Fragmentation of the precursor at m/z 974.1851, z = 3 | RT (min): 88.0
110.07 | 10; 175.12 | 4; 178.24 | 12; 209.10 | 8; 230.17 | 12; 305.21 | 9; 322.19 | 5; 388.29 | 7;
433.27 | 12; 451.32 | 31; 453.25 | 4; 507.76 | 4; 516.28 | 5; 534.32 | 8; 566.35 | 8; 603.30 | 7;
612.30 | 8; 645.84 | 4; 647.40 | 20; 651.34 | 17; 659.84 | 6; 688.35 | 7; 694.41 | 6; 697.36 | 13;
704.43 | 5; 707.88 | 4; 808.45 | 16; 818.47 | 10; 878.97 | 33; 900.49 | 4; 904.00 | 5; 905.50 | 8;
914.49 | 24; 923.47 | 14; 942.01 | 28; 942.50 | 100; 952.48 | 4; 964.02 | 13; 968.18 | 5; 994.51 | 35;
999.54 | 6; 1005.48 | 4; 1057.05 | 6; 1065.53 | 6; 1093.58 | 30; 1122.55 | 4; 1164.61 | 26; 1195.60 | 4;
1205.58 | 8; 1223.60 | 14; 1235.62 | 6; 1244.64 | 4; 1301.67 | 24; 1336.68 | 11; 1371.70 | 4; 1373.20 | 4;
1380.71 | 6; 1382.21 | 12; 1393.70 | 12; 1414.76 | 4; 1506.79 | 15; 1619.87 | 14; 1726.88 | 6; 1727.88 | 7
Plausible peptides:
1) [TMTpro]-QTIGNSC[Carbamidomethyl]GTIGLIHAVAN[Deamidated]NQDK[TMTpro] - confident, 99%
Mods: a TMTpro tag on the N-terminus, carbamidomethylation on C7, deamidation on N18 and a TMTpro tag on K22
Chemical formula: C111[13C]14H208N32[15N]4O41S
Calculated mass: 2919.5370 Da
Precursor mass error: -1.2 ppm
Intensity explained: 64%
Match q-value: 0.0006
From protein: Ubiquitin carboxyl-terminal hydrolase isozyme L1 (UCHL1, P09936)
Species: Homo sapiens
Observed mass: 2919.533 Da
Residues whose order the peaks leave open: none
Peaks accounted for:
ion	m/z
y1 +K[TMTpro]	451.32
y2 +D	566.35
y3 +Q	694.41
y4 +N	808.45
y5 +N[Deamidated]	923.47
y6 +A	994.51
y7 +V	1093.58
y8 +A	1164.61
y9 +H	1301.67
y9^2	651.34
y10 +I	1414.76
y10^2	707.88
y21^2	1244.64
b1 +[TMTpro]-Q	433.27
b2 +T	534.32
b3 +I	647.40
b4 +G	704.43
b5 +N	818.47
b6 +S	905.50
b7 +C[Carbamidomethyl]	1065.53
b8 +G	1122.55
b9 +T	1223.60
b10 +I	1336.68
b11 +G	1393.70
b12 +L	1506.79
b13 +I	1619.87
b14^2 +H	878.97
b15^2 +A	914.49
b16^2 +V	964.02
b17^2 +A	999.54
b18^2 +N[Deamidated]	1057.05
b21^2 +NQD	1235.62
b9-H2O	1205.58
a9	1195.60
prec-H2O^3	968.18
int(HA)	209.10
int(IHA)	322.19
immonium H	110.07
intact tag	305.21

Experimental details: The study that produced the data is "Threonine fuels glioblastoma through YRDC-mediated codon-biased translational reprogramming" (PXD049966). Biological source: Homo sapiens. Sample conditions: strain: GSC456; material: glioblastoma stem cells; health: glioblastoma; fraction: 04. Proteins were subjected to digestion with trypsin. Fragment spectra were generated by HCD and measured on Orbitrap Fusion Lumos.